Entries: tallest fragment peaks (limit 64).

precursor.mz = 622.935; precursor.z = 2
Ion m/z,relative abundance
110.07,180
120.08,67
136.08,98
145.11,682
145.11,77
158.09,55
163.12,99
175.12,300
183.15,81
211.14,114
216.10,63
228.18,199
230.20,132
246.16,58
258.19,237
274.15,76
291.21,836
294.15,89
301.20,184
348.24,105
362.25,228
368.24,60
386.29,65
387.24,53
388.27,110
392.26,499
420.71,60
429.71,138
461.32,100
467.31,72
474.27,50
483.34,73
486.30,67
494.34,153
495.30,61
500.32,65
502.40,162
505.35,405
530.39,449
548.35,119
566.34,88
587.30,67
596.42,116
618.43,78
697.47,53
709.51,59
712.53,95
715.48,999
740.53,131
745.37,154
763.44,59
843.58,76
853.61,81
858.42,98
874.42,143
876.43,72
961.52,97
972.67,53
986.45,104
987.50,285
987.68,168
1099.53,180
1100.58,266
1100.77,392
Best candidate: (itraq4)-LK(itraq4)PILTK(itraq4) - near certain
Mods: an iTRAQ 4-plex tag on the N-terminus, an iTRAQ 4-plex tag on K2 and an iTRAQ 4-plex tag on K7
Formula: C51[13C]9H109N12[15N]3O12
Theoretical neutral mass: 1243.8593 Da
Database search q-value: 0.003
Protein match: Neprilysin (Mme, Q61391)
Residues: 355-361
Order taken from the database: none
Peak assignments:
m/z 145.11: tag ion
m/z 183.15: int. PI-CO
m/z 211.14: int. PI
m/z 230.20: a(1)
m/z 258.19: b(1)
m/z 291.21: y(1)
m/z 362.25: b(4)-NH3^2
m/z 392.26: y(2)
m/z 483.34: int. K(itraq4)PI
m/z 494.34: y(6)^2
m/z 502.40: a(2)
m/z 505.35: y(3)
m/z 530.39: b(2)
m/z 596.42: int. K(itraq4)PIL
m/z 618.43: y(4)
m/z 697.47: y(5)-H2O
m/z 712.53: a(4)
m/z 715.48: y(5)
m/z 740.53: b(4)
m/z 853.61: b(5)
m/z 987.68: y(6)

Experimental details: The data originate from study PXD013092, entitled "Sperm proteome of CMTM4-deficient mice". The sample analysed here came from Mus musculus. Protein cleavage by trypsin. Spectra from Q Exactive.